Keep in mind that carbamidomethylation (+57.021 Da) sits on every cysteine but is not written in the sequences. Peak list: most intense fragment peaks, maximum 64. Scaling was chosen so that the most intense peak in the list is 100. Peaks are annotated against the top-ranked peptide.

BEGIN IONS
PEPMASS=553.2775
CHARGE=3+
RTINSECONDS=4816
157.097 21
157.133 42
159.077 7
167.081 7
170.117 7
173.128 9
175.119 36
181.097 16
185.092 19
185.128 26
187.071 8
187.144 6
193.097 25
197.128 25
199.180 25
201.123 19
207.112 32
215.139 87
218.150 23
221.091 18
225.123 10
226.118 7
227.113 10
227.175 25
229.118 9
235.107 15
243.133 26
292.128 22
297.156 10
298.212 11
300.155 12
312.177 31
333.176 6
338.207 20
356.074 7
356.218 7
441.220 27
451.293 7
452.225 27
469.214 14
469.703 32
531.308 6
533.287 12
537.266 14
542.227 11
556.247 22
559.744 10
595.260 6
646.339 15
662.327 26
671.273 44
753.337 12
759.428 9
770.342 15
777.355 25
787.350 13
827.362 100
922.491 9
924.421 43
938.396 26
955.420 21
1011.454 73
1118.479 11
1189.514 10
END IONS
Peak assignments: 157.097 (int(GV)); 157.133 (int(LA-CO)); 175.119 (y1+); 185.128 (int(LA)); 199.180 (int(IL-CO)); 207.112 (int(AY-CO)); 215.139 (a2+); 225.123 (b2-H2O+); 227.175 (int(IL)); 235.107 (int(AY)); 243.133 (b2+); 292.128 (int(YQ)); 298.212 (int(LLA)); 312.177 (y2+); 338.207 (b3-H2O+); 356.218 (b3+); 441.220 (y3+); 451.293 (b4-H2O+); 469.214 (y8-H2O++); 469.703 (y8-NH3++); 556.247 (y4+); 559.744 (y9++); 595.260 (y10++); 671.273 (y5+); 770.342 (y6+); 827.362 (y7+); 938.396 (y8-NH3+); 955.420 (y8+); 1118.479 (y9+); 1189.514 (y10+)
ID: EILLAYQGVDDEHR
Confidence in the match: almost certain
Also possible: none in contention
Mass error: -0.0 ppm
Bond coverage: 12 of 13
From protein: Transcriptional regulator, TetR family (SPO0743, Q5LVF9)
Residues: 94-107
Precursor neutral mass: 1656.811 Da
Residues whose order the peaks leave open: E1-I2

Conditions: Species in the dataset: Alteromonas macleodii and Ruegeria pomeroyi DSS-3. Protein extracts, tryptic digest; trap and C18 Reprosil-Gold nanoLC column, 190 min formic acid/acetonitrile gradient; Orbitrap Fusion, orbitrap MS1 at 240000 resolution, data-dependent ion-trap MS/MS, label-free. Protein digestion was performed with trypsin. The peptides were measured on Orbitrap Fusion.